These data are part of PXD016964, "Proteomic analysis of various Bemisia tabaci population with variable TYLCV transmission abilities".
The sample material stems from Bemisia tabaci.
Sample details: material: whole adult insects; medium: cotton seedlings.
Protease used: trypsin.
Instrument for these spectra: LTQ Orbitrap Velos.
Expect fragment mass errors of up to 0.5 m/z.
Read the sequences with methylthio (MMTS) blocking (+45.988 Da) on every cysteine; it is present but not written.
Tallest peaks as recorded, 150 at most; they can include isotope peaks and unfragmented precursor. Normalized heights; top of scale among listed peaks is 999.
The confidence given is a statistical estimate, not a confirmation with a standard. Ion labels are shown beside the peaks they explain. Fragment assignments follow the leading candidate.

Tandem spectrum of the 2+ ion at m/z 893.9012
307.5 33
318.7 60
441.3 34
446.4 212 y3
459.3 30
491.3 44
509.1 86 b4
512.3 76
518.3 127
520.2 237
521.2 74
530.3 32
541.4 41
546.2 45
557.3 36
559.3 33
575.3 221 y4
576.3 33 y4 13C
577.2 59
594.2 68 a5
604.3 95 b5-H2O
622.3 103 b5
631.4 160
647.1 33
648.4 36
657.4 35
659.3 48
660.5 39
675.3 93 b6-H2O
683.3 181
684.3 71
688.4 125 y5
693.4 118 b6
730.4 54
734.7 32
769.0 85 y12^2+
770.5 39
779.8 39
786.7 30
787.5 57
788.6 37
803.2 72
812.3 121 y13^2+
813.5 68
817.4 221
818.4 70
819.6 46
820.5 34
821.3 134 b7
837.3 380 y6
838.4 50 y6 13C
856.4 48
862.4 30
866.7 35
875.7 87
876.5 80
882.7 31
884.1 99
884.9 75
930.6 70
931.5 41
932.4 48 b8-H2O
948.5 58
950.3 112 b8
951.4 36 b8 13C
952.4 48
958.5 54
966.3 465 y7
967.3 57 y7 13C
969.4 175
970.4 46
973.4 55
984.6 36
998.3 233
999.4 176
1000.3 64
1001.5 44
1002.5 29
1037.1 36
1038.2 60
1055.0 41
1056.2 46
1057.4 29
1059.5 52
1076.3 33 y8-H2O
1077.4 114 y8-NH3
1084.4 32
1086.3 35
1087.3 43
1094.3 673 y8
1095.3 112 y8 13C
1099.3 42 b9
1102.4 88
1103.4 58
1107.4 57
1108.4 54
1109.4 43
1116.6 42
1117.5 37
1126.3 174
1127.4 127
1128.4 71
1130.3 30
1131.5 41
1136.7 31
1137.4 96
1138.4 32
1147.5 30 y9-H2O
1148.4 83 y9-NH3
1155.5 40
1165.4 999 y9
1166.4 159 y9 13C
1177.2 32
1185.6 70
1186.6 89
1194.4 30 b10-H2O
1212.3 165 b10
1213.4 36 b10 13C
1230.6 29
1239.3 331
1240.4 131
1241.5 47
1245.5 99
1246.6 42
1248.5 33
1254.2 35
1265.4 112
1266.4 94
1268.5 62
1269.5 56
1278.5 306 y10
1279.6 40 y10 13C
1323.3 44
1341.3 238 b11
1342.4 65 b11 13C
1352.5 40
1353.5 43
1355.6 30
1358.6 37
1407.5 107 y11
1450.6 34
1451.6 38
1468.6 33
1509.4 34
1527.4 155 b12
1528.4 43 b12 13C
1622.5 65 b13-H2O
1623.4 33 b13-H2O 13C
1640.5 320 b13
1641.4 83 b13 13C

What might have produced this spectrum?
YSEELAQECLEWIK
Est. probability: 0.99
Lower-ranked matches: none found